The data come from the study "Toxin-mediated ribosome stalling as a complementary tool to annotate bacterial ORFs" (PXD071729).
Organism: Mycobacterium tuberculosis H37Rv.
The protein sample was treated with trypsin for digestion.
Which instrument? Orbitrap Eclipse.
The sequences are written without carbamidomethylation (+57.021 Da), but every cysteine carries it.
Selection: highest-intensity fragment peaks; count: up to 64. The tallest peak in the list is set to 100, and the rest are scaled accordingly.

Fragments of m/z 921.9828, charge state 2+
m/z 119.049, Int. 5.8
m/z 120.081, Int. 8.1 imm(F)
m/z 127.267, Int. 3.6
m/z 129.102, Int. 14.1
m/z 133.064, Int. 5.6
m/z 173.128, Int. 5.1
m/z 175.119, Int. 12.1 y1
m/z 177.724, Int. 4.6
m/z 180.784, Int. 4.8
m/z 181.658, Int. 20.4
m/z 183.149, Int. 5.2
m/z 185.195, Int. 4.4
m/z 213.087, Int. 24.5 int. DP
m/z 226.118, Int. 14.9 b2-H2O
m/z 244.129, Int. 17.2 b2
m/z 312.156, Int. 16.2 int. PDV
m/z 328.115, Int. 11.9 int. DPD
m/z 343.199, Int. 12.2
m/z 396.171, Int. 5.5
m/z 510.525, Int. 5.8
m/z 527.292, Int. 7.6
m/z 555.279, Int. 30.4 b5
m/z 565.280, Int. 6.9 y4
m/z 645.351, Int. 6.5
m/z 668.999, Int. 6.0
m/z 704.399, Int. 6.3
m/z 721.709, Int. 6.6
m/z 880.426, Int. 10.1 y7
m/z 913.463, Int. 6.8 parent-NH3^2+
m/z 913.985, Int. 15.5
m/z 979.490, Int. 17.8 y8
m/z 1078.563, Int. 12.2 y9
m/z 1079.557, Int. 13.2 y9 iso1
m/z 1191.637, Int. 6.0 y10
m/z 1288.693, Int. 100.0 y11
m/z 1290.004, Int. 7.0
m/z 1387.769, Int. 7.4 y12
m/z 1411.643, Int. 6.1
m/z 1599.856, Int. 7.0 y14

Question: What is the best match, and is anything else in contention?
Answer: KDPDVPLVVSEVNFER
Match probability: 99%

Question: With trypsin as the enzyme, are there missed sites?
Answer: 1 found, after K1.

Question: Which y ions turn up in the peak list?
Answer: y1, y4, y7, y8, y9, y10, y11, y12 and y14.

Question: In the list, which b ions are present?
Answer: b2 and b5.

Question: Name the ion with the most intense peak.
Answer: The peak at m/z 1288.693 is assigned to y11, which represents the last 11 residues (PLVVSEVNFER), charge 1+.